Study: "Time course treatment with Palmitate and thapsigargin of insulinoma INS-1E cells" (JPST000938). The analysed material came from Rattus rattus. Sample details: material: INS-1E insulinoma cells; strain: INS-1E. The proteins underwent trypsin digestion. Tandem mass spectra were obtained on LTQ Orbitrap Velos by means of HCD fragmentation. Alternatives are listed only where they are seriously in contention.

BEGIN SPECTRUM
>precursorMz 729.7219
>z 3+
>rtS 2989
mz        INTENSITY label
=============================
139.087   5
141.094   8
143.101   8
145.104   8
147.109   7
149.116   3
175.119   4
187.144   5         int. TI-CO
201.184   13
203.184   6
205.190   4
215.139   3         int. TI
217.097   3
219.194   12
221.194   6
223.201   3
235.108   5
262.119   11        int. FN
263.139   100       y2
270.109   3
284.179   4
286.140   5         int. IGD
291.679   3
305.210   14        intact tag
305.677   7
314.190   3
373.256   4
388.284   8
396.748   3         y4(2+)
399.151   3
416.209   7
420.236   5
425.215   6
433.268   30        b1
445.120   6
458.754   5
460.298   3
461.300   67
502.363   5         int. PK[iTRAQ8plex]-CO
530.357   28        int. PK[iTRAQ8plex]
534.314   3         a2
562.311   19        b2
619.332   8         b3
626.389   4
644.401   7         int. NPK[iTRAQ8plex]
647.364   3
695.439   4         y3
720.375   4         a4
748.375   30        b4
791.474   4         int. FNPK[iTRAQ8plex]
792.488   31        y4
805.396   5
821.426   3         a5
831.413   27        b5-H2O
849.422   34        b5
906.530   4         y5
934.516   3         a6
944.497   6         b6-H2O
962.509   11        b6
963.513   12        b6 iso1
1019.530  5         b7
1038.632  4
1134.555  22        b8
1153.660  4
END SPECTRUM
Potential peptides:
1) [iTRAQ8plex]-QEGETIGDFNPK[iTRAQ8plex]PF, 0.99
PTMs: an iTRAQ 8-plex tag on the N-terminus and an iTRAQ 8-plex tag on K12; Formula: C85[13C]14H151N23[15N]2O30; Monoisotopic mass: 2186.1469 Da; Intensity explained: 64%; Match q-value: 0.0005; From protein: Secretion regulating guanine nucleotide exchange factor (Sergef, D3ZN16); Order not shown by the fragments: P13-F14